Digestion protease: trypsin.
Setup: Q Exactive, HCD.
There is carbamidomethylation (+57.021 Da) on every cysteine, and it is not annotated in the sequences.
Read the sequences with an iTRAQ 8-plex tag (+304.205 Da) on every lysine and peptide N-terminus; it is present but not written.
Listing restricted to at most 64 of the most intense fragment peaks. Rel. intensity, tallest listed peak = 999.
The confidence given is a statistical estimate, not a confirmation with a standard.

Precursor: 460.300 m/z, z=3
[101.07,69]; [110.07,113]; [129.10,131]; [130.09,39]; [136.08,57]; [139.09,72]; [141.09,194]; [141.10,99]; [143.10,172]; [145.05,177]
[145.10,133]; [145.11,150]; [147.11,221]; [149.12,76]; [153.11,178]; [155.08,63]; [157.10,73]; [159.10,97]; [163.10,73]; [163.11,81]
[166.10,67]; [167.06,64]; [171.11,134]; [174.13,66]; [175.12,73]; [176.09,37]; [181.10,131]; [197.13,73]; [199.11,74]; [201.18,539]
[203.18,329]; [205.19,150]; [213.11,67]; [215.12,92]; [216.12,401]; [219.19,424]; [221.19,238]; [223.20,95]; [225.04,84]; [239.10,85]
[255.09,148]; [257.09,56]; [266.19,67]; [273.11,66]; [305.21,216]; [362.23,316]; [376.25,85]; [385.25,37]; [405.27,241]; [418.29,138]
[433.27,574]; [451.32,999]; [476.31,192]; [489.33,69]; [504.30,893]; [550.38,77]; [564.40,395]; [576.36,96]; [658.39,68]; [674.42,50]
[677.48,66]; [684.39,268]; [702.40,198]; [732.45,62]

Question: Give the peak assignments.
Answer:
y1+	451.32
b3+	504.30
b2+	433.27
y2+	564.40
b1+	362.23
b5-H2O+	684.39
a2+	405.27
intact tag	305.21
b5+	702.40
a3+	476.31
y3+	677.48

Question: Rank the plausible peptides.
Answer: GAAPTILK (0.98)